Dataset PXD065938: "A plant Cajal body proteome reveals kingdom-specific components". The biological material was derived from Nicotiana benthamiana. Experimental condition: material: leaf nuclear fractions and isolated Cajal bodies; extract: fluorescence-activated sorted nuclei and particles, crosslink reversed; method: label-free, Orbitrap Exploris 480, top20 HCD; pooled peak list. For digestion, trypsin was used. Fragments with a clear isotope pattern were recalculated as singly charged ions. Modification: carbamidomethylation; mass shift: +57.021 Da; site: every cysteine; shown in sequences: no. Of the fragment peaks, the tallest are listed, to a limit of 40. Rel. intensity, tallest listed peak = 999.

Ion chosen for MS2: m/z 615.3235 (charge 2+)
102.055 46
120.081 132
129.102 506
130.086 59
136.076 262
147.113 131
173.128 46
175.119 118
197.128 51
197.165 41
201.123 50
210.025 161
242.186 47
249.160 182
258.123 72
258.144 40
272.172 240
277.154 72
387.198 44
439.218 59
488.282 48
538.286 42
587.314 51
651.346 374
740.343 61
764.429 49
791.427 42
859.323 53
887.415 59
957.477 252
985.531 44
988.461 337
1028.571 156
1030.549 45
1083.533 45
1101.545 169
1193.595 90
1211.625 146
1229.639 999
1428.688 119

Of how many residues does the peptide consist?
10 residues long.

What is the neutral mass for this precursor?
1228.632 Da, obtained as 2 × (m/z − 1.00728).

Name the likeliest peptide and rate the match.
KLTFSDVYEK
How sure: 99%

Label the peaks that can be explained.
102.055 is immonium E | 120.081 is immonium F | 129.102 is y1-H2O | 130.086 is y1-NH3 | 136.076 is immonium Y | 147.113 is y1 | 242.186 is b2 | 258.144 is y2-H2O | 439.218 is y3 | 538.286 is y4 | 740.343 is y6 | 791.427 is b7 | 887.415 is y7 | 988.461 is y8 | 1083.533 is b9 | 1101.545 is y9 | 1229.639 is precursor

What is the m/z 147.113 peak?
For m/z 147.113, the assignment is y1: the last residue (K), charge 1+.

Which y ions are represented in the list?
y1, y3, y4, y6, y7, y8 and y9.

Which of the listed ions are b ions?
b2, b7 and b9.

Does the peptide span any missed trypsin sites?
1, namely after K1.